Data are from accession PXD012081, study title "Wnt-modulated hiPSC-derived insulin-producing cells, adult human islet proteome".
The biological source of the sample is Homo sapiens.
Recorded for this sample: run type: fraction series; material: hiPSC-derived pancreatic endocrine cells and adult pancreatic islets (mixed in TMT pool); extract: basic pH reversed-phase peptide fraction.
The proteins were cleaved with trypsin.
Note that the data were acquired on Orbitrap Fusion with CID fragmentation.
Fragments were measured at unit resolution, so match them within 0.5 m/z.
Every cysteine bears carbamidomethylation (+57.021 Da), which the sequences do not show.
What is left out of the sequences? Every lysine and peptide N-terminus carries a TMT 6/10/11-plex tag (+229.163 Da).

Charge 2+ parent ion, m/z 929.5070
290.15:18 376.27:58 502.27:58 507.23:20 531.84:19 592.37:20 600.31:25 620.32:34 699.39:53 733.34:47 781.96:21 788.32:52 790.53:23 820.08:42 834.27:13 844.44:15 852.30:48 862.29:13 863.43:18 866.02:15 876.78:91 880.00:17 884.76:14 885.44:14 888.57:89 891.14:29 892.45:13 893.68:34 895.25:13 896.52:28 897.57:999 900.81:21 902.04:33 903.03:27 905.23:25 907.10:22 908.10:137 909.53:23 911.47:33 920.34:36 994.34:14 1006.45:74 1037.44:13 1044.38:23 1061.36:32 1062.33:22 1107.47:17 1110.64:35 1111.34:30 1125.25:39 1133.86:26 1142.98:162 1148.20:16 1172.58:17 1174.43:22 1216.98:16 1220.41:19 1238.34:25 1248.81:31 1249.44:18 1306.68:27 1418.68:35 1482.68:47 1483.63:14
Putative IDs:
1. YNILGTN(deam)TIM(ox)DK: 0.80
Neutral mass: 1856.999 Da
Peak annotations: y1 = 376.27 | b2 = 507.23 | b3 = 620.32 | b5 = 790.53 | y5 = 852.30 | p-H2O++ = 920.34 | b7 = 1006.45 | b11 = 1482.68 | b11 iso1 = 1483.63